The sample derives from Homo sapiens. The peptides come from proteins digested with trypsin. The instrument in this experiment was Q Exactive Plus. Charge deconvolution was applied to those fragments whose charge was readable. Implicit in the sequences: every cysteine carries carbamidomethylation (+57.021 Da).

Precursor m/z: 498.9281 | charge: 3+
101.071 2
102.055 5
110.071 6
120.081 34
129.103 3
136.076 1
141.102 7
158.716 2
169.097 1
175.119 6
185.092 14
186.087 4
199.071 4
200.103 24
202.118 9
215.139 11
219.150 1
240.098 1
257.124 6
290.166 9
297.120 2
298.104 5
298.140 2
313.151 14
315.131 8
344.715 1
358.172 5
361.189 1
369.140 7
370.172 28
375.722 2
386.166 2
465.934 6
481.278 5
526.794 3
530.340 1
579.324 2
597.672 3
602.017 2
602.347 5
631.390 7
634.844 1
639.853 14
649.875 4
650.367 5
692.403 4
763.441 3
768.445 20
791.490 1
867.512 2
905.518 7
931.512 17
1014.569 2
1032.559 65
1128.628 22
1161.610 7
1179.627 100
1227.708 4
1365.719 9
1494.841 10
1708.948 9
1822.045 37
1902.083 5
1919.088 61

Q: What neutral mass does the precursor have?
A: 1493.762 Da = 3 × (m/z − 1.00728).

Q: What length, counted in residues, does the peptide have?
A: 12 residues long.

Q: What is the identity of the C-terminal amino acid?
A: That is arginine (R).

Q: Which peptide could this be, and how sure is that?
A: ESVFTNERFPLR (confidence 0.99)

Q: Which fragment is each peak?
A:
102.06	a(1)
120.08	imm(F)
175.12	y(1)
199.07	b(2)-H2O
298.14	b(3)-H2O
344.72	y(5)^2
639.85	y(10)^2
931.51	y(7)
1032.56	y(8)
1161.61	y(9)-H2O
1179.63	y(9)
1365.72	y(11)